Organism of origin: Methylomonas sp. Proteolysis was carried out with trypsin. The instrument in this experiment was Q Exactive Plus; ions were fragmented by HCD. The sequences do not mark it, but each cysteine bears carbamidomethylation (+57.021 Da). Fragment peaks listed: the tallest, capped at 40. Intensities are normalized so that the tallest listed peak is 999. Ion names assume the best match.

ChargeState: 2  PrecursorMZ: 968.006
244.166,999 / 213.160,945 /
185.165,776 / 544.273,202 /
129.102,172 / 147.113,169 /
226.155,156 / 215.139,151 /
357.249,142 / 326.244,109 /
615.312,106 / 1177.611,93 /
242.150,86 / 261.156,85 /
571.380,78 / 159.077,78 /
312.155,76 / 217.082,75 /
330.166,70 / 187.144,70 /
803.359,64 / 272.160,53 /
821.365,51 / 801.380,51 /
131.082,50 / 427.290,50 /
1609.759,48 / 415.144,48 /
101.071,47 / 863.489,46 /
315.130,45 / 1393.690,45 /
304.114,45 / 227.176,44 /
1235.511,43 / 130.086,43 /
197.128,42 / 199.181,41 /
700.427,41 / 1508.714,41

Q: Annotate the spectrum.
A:
mz,ion
101.071,imm Q
129.102,y1-H2O
130.086,y1-NH3
147.113,y1
185.165,a2
187.144,IT-CO internal
197.128,IT-H2O internal
199.181,II-CO internal
213.160,b2
215.139,IT internal
217.082,TD internal
226.155,y2-H2O
227.176,II internal
244.166,y2
304.114,TDS internal
312.155,ITD-H2O internal
315.130,GEQ internal
326.244,b3
330.166,ITD internal
357.249,y3
427.290,b4
571.380,y5
700.427,y6
863.489,y7
1177.611,y10
1393.690,y12
1508.714,y13
1609.759,y14

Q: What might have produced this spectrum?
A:
* VIITDSEGEQYETLIPK: 0.99

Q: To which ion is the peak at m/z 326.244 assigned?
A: m/z 326.244 is assigned as b3, that is, the first 3 residues (VII), charge 1+.

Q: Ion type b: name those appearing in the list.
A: b2, b3 and b4.